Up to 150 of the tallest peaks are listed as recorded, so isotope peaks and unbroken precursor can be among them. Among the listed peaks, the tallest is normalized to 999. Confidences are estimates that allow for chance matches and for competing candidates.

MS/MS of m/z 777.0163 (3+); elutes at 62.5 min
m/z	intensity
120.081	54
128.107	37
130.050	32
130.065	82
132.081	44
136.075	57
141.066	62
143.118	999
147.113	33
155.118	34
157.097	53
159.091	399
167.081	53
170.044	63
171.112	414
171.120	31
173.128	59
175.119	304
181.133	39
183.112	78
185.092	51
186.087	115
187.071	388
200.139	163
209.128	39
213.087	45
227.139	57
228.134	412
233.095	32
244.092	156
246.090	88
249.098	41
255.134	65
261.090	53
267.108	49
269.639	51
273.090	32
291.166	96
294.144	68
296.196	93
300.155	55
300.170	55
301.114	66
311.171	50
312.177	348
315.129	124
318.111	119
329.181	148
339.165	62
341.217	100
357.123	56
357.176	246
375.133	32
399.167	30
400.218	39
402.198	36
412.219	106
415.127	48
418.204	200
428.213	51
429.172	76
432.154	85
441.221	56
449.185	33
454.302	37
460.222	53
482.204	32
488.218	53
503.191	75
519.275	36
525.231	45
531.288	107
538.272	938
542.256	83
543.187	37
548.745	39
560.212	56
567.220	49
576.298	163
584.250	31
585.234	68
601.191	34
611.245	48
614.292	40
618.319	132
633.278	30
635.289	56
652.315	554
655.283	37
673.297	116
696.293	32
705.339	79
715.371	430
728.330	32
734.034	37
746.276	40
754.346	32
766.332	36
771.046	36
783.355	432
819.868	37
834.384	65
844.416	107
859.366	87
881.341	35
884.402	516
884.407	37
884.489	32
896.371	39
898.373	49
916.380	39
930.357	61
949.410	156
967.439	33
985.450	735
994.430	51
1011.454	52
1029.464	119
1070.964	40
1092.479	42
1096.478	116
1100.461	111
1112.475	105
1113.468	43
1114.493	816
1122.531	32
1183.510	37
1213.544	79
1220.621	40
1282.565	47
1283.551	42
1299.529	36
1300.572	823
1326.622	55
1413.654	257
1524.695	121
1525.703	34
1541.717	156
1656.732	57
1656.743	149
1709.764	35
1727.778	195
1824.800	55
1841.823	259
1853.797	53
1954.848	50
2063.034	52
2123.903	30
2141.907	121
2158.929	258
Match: GLGEMNADQLWETTMNPEHR, very high, 99%
Mods: none
Matched intensity: 71%
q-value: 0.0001
Matched peaks:
- a2+, 143.118
- immonium W, 159.091
- b2+, 171.112
- y1+, 175.119
- int NA, 186.087
- int GE, 187.071
- a3+, 200.139
- b3+, 228.134
- int TM, 233.095
- int DQ, 244.092
- int MN, 246.090
- int EH-H2O, 249.098
- int EM, 261.090
- int EH, 267.108
- y4++, 269.639
- int LGE, 300.155
- int LW, 300.170
- int NAD, 301.114
- y2+, 312.177
- int ADQ, 315.129
- int GEM, 318.111
- a4+, 329.181
- b4-H2O+, 339.165
- int EMN-H2O, 357.123
- b4+, 357.176
- int EMN, 375.133
- int ADQL, 428.213
- int NADQ, 429.172
- int GEMN, 432.154
- y3+, 441.221
- a5+, 460.222
- b5+, 488.218
- y4+, 538.272
- y9-H2O++, 548.745
- b6-H2O+, 584.250
- b6-NH3+, 585.234
- y5-NH3+, 635.289
- y5+, 652.315
- b7-H2O+, 655.283
- b7+, 673.297
- y6-NH3+, 766.332
- y6+, 783.355
- y13-H2O++, 819.868
- y7+, 884.402
- b9-H2O+, 898.373
- b9+, 916.380
- y8-H2O+, 967.439
- y8+, 985.450
- b10-H2O+, 1011.454
- b10+, 1029.464
- y18-H2O++, 1070.964
- y9-H2O+, 1096.478
- y9+, 1114.493
- y10-H2O+, 1282.565
- y10-NH3+, 1283.551
- y10+, 1300.572
- y11+, 1413.654
- y12-NH3+, 1524.695
- y12-NH3+ iso1, 1525.703
- y12+, 1541.717
- y13+, 1656.743
- y14-H2O+, 1709.764
- y14+, 1727.778
- y15-NH3+, 1824.800
- y15+, 1841.823
- y16-H2O+, 1954.848
- y18-NH3+, 2141.907
- y18+, 2158.929

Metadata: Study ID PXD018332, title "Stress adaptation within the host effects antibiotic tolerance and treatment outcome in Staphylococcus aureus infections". Origin (species): Staphylococcus aureus. Sample conditions: extract: insoluble protein fraction, trypsin digest. Digestion was done with trypsin. Spectra from Q Exactive.